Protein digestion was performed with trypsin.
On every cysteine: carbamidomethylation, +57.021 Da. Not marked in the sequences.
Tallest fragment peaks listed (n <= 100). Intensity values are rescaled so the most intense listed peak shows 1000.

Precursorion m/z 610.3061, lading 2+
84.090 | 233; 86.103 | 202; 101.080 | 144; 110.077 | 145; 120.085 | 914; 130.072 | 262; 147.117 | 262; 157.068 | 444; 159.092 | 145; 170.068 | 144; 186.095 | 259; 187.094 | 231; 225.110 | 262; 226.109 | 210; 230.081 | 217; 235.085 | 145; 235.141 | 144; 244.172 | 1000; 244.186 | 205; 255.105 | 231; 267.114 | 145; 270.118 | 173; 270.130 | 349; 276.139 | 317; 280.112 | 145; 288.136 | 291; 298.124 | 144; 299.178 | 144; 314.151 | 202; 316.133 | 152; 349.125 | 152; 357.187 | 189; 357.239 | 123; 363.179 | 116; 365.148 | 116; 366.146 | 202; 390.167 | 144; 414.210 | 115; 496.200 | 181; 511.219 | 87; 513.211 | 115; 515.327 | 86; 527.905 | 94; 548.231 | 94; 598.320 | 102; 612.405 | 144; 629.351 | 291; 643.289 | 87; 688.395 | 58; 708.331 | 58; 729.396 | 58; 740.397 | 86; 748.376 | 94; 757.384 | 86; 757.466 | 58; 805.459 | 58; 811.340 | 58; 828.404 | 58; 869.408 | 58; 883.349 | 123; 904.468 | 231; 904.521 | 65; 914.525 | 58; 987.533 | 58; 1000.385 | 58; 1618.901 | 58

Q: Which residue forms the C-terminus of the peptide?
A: Lysine, K.

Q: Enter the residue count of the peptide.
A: Peptide length = 10 residues.

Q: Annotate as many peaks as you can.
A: [(147.117, "y1 +K"), (244.172, "y2 +P"), (357.239, "y3 +L"), (515.327, "y5 +AS"), (629.351, "y6 +N"), (904.468, "y8 +FQ"), (316.133, "b2 +EW"), (740.397, "y7-NH3"), (298.124, "b2-H2O"), (288.136, "a2"), (314.151, "QNA internal"), (159.092, "Imm-W")]

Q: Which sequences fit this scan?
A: EWFQNASLPK
P(correct): 0.99
Not ruled out: none

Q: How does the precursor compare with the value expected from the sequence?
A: Theoretical m/z = 610.3089, thus error = -4.6 ppm.

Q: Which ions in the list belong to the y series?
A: y1, y2, y3, y5, y6 and y8.

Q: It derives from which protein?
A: Glycerol-3-phosphate dehydrogenase [NAD(P)+] (gpsA, O25614, Helicobacter pylori), residues 77 to 86.

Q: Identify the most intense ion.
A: That's y2 at m/z 244.172, in other words the last 2 residues (PK), charge 1+.